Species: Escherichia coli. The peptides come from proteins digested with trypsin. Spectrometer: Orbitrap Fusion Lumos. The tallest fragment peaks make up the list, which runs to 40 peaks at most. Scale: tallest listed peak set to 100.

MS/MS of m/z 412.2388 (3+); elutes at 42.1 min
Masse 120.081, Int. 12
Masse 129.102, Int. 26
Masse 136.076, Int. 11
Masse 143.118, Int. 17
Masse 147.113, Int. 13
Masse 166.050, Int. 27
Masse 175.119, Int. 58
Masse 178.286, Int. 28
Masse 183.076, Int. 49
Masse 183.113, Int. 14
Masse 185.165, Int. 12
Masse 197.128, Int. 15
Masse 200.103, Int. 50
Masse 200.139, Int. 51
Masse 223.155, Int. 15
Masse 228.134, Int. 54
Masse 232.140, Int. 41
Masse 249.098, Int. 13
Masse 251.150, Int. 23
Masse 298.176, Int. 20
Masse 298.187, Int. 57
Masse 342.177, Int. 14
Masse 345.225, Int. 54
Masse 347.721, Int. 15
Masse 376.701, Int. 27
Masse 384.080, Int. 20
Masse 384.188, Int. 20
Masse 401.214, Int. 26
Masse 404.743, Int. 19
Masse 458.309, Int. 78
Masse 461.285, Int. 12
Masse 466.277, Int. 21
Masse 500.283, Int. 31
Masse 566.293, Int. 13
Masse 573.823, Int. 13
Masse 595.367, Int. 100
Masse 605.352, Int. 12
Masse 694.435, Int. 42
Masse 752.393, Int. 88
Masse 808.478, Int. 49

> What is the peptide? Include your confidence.
AQNLNVHLIGR [secure]

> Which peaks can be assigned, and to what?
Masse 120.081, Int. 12 unassigned
Masse 129.102, Int. 26 unassigned
Masse 136.076, Int. 11 unassigned
Masse 143.118, Int. 17 unassigned
Masse 147.113, Int. 13 unassigned
Masse 166.050, Int. 27 unassigned
Masse 175.119, Int. 58 y(1)
Masse 178.286, Int. 28 unassigned
Masse 183.076, Int. 49 b(2)-NH3
Masse 183.113, Int. 14 unassigned
Masse 185.165, Int. 12 unassigned
Masse 197.128, Int. 15 unassigned
Masse 200.103, Int. 50 b(2)
Masse 200.139, Int. 51 internal NL-CO
Masse 223.155, Int. 15 internal HL-CO
Masse 228.134, Int. 54 internal NL
Masse 232.140, Int. 41 y(2)
Masse 249.098, Int. 13 unassigned
Masse 251.150, Int. 23 internal HL
Masse 298.176, Int. 20 unassigned
Masse 298.187, Int. 57 y(5)++
Masse 342.177, Int. 14 internal NLN
Masse 345.225, Int. 54 y(3)
Masse 347.721, Int. 15 y(6)++
Masse 376.701, Int. 27 unassigned
Masse 384.080, Int. 20 unassigned
Masse 384.188, Int. 20 unassigned
Masse 401.214, Int. 26 unassigned
Masse 404.743, Int. 19 y(7)++
Masse 458.309, Int. 78 y(4)
Masse 461.285, Int. 12 y(8)++
Masse 466.277, Int. 21 unassigned
Masse 500.283, Int. 31 unassigned
Masse 566.293, Int. 13 unassigned
Masse 573.823, Int. 13 y(10)-NH3++
Masse 595.367, Int. 100 y(5)
Masse 605.352, Int. 12 unassigned
Masse 694.435, Int. 42 y(6)
Masse 752.393, Int. 88 unassigned
Masse 808.478, Int. 49 y(7)

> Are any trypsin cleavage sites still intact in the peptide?
Count: 0.

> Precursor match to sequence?
The calculated m/z equals 412.2387; accordingly, the error equals +0.3 ppm.

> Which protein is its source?
tRNA/tmRNA (uracil-C(5))-methyltransferase (trmA, Q8X723), residues 145 to 155.

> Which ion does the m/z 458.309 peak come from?
m/z 458.309 is due to y(4), that is, the last 4 residues (LIGR), charge 1+.